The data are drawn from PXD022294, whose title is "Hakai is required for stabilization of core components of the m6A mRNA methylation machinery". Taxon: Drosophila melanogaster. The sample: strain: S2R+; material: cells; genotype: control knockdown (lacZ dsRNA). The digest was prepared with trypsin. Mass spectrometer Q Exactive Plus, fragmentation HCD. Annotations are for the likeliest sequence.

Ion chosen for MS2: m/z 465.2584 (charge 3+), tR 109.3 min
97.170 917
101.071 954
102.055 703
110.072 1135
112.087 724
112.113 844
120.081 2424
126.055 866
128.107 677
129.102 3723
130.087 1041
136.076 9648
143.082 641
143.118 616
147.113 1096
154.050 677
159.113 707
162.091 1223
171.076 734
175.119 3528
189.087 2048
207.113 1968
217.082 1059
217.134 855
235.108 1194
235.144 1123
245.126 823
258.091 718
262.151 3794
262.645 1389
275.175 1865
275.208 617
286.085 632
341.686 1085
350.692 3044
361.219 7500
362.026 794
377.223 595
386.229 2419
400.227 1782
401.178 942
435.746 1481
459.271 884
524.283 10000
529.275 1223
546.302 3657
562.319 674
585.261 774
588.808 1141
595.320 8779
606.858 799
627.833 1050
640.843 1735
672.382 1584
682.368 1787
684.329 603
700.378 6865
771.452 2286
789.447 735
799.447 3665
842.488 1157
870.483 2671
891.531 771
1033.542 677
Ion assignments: y4+ at 524.283, Y immonium at 136.076, y5+ at 595.320, y3+ at 361.219, b6+ at 700.378, y2+ at 262.151, b7+ at 799.447, y10++ at 546.302, y1+ at 175.119, b6++ at 350.692, b8+ at 870.483, a7+ at 771.452, internal AY-CO at 207.113, a2+ at 275.175, b6-H2O+ at 682.368, b7++ at 400.227, a6+ at 672.382, b8++ at 435.746, y4++ at 262.645, internal AY at 235.108, a8+ at 842.488, b6-H2O++ at 341.686, y11++ at 627.833, b3+ at 459.271, a1+ at 112.113, y2-NH3+ at 245.126, R-NH3 immonium at 112.087, b9+ at 1033.542
Putative peptide: (+26)-LYRPGSVAYVSR
Conf.: more likely than not, 65%
Measured neutral mass: 1392.753 Da